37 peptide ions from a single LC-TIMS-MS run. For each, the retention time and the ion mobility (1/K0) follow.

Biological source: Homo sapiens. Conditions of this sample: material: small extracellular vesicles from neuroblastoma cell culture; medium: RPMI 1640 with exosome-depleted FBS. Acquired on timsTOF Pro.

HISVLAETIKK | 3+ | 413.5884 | 16.2 min | 0.754
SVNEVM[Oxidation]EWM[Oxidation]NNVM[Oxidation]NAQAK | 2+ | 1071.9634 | 27.6 min | 1.179
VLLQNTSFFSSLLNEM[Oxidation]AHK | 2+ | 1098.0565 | 47.6 min | 1.365
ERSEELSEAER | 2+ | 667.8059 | 9.9 min | 0.937
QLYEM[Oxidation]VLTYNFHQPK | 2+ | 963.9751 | 34.0 min | 1.223
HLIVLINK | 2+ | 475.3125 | 22.7 min | 0.827
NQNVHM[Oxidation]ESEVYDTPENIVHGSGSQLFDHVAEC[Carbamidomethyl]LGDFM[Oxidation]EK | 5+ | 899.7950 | 47.2 min | 1.071
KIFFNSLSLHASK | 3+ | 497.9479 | 25.8 min | 0.804
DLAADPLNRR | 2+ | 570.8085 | 18.9 min | 0.908
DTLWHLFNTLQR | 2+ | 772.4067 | 47.7 min | 1.057
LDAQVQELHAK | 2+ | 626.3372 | 15.3 min | 0.961
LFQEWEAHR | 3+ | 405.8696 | 22.1 min | 0.719
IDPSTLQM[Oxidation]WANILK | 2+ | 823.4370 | 53.0 min | 1.073
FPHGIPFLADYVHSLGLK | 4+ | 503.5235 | 49.9 min | 0.805
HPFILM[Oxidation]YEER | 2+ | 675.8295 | 25.3 min | 0.991
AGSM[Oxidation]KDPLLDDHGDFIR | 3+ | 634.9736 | 26.4 min | 0.900
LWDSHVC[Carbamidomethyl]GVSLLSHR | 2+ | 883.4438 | 30.3 min | 1.147
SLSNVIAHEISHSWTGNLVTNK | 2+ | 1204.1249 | 39.7 min | 1.337
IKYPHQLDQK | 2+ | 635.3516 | 11.4 min | 0.941
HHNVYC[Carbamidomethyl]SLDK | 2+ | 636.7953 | 9.4 min | 0.940
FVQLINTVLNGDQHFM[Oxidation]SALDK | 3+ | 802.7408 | 47.8 min | 1.008
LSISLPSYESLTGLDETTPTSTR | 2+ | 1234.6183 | 48.9 min | 1.271
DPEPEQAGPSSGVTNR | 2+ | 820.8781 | 14.1 min | 1.011
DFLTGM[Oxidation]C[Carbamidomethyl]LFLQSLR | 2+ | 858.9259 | 53.3 min | 1.085
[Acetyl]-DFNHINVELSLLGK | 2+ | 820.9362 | 47.5 min | 1.088
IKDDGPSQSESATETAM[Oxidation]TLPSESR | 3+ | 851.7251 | 18.9 min | 0.951
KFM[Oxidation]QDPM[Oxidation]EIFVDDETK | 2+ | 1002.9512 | 27.6 min | 1.144
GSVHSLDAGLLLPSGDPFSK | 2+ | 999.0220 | 42.7 min | 1.183
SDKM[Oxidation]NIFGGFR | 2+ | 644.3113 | 24.9 min | 0.927
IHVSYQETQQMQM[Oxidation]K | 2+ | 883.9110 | 16.1 min | 1.084
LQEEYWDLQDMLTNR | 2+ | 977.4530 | 48.3 min | 1.145
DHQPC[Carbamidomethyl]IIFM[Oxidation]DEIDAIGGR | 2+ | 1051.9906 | 43.3 min | 1.176
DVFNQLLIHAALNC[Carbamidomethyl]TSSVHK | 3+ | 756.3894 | 42.3 min | 0.965
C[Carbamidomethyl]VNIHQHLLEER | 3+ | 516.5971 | 16.7 min | 0.801
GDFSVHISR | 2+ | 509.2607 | 18.2 min | 0.844
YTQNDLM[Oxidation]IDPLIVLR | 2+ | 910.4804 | 50.9 min | 1.133
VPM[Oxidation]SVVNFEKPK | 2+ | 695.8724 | 20.1 min | 1.031